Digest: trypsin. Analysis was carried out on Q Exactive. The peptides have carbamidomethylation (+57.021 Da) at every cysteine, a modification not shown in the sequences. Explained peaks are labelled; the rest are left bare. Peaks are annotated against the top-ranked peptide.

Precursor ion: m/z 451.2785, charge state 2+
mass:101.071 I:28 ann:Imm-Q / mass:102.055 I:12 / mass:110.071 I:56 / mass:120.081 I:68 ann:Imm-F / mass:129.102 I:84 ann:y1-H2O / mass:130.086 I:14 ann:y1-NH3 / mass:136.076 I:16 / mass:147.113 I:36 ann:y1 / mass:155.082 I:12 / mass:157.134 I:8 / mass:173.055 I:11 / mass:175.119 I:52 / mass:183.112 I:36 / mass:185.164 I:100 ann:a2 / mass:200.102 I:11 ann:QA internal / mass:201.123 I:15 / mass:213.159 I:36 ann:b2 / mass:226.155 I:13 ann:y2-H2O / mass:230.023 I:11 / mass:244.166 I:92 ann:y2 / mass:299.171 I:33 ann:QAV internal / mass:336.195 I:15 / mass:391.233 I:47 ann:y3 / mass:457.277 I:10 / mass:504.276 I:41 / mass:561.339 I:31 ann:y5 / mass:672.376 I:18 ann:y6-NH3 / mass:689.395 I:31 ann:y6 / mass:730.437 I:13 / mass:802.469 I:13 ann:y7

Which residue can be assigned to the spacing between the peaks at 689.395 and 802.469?
They sit 113.074 apart, and that matches leucine or isoleucine (L/I) (residue mass 113.084).

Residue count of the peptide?
A total of 8 residues.

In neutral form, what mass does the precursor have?
900.542 Da; that is (m/z − 1.00728) times 2.

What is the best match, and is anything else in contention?
VLQAVFPK - 99%

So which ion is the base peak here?
m/z 185.164 is assigned as a2, that is, the first 2 residues (VL), charge 1+, minus CO.

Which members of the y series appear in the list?
y1, y2, y3, y5, y6 and y7.

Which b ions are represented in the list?
b2.

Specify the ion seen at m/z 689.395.
m/z 689.395 represents y6, namely the last 6 residues (QAVFPK), charge 1+.